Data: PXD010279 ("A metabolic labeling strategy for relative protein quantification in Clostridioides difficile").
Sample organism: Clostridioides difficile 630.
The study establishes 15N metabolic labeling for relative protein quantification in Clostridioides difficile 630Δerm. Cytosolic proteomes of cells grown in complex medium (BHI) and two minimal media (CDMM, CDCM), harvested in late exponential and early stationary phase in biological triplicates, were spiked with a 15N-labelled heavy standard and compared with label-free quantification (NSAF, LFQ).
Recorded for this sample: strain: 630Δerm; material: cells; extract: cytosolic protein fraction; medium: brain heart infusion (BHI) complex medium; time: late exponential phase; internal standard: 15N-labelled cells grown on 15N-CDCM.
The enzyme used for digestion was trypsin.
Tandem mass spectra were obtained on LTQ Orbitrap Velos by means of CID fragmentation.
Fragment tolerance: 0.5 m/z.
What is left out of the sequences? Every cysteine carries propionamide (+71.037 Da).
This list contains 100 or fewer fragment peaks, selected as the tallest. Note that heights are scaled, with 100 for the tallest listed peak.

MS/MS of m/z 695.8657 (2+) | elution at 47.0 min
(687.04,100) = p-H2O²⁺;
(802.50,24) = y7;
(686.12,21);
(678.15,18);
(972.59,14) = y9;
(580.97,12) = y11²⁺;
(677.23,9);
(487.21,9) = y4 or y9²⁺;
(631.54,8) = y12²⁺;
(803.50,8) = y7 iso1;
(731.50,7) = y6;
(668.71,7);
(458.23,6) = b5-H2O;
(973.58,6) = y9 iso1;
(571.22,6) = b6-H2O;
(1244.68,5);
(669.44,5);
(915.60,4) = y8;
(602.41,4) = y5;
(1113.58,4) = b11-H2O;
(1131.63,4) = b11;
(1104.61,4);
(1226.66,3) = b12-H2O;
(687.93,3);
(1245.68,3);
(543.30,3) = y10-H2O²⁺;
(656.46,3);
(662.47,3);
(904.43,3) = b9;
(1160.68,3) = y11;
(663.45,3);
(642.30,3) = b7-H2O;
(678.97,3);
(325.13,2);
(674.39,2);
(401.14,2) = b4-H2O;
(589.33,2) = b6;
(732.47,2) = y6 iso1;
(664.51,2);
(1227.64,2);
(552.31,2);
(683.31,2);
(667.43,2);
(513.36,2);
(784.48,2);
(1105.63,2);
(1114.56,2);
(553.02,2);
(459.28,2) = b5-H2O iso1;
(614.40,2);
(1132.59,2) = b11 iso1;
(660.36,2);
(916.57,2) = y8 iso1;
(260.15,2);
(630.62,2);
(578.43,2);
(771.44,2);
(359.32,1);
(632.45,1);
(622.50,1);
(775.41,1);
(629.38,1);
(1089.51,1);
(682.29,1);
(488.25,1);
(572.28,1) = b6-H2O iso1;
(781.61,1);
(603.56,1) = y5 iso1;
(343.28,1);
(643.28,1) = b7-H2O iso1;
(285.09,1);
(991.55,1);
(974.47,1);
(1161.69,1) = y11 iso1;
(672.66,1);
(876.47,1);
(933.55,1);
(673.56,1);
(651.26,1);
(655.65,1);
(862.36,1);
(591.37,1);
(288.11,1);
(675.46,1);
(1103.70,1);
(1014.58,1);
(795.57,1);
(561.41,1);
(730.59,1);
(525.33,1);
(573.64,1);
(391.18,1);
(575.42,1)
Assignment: ETGMGIAEDKVIK [0.99]
Share of listed intensity explained: 61% | Bond coverage: 9 of 12 | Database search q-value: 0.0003 | From protein: Aldehyde-alcohol dehydrogenase (adhE1, Q184F6) | Residues: 61-73 | Residues the ladder does not order: G3-M4, K10-V11, I12-K13